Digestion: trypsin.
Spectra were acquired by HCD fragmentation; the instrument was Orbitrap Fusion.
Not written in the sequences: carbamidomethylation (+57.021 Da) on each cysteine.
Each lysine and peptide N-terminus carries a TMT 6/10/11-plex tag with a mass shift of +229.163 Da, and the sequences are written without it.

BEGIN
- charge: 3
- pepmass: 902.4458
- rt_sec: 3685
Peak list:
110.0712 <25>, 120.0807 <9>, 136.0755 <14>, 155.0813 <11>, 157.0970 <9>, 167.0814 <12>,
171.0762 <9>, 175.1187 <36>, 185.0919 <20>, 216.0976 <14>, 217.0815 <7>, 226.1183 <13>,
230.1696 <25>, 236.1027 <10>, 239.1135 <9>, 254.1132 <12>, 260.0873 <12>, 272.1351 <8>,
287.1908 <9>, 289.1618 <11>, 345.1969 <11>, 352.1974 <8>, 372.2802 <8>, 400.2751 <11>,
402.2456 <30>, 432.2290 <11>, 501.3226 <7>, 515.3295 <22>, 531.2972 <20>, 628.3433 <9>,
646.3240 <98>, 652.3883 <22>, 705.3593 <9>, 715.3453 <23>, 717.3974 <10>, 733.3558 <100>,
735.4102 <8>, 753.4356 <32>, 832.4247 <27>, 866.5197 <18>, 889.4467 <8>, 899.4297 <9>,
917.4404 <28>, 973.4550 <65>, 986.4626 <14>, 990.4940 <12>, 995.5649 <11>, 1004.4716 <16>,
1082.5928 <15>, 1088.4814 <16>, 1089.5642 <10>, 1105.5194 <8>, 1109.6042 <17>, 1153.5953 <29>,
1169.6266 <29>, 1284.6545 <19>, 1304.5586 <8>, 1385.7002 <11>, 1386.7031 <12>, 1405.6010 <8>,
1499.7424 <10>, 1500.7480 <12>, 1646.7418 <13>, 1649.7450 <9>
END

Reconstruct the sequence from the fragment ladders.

Taking the precursor at m/z 902.4458 with its charge of 3+, we get a neutral mass of 2704.316 Da.

From a start of water plus a proton (19.018), the y ions read from the C-terminal end:
y1 175.1187: +156.1009 = R
y2 289.1618: +114.0431 = N
y3 402.2456: +113.0838 = L/I
y4 515.3295: +113.0839 = L/I
y5 652.3883: +137.0588 = H
y6 753.4356: +101.0473 = T
y7 866.5197: +113.0841 = L/I
y8 995.5649: +129.0452 = E
y9 1082.5928: +87.0279 = S
y10 1169.6266: +87.0338 = S
y11 1284.6545: +115.0279 = D
y12 1385.7002: +101.0457 = T
y13 1499.7424: +114.0422 = N
Last y ion to whole peptide (MH+): 1205.58 = a gap, left open

Start at 1.007 (a proton) and follow the b series from the N-terminus:
b1 345.1969: +344.1896 = D with the terminal +229.16
b2 432.2290: +87.0321 = S
b3 531.2972: +99.0682 = V
b4 646.3240: +115.0268 = D
b5 733.3558: +87.0318 = S
b7 917.4404: +184.0846 = a gap that could be P + S
b8 1004.4716: +87.0312 = S
b9 1105.5194: +101.0478 = T

From b 1105.5194, y 1499.7424 and the neutral mass: 101.07 = T

That gives DSVDS[gap 184.0846]STTNTDSSELTHLLNR; these steps do not settle the rest. L is written for L/I.

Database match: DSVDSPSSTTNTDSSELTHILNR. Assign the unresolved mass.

PS weighs 184.085, for the gap of 184.0846.
Its calculated mass is 2704.299 Da, and the precursor gives 2704.316.

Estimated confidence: fairly confident
Interpreted peaks:
| m/z | ion |
|---|---|
| 733.3558 | b(5) |
| 646.3240 | b(4) |
| 175.1187 | y(1) |
| 753.4356 | y(6) |
| 402.2456 | y(3) |
| 1169.6266 | y(10) |
| 917.4404 | b(7) |
| 230.1696 | cleaved tag |
| 110.0712 | H immonium |
| 715.3453 | b(5)-H2O |
| 652.3883 | y(5) |
| 515.3295 | y(4) |
| 531.2972 | b(3) |
| 185.0919 | SP internal |
| 1284.6545 | y(11) |
| 866.5197 | y(7) |
| 1004.4716 | b(8) |
| 1082.5928 | y(9) |
| 216.0976 | TN internal |
| 986.4626 | b(8)-H2O |
| 1500.7480 | y(13) isotope |
| 1386.7031 | y(12) isotope |
| 167.0814 | SP-H2O internal |
| 345.1969 | b(1) |
| 1385.7002 | y(12) |
| 995.5649 | y(8) |
| 289.1618 | y(2) |
| 432.2290 | b(2) |
| 1499.7424 | y(13) |
| 157.0970 | SP-CO internal |
| 899.4297 | b(7)-H2O |
| 705.3593 | a(5) |
| 239.1135 | TH internal |
| 889.4467 | a(7) |
| 352.1974 | LTH internal |
| 1105.5194 | b(9) |
| 272.1351 | y(2)-NH3 |
| 217.0815 | TD internal |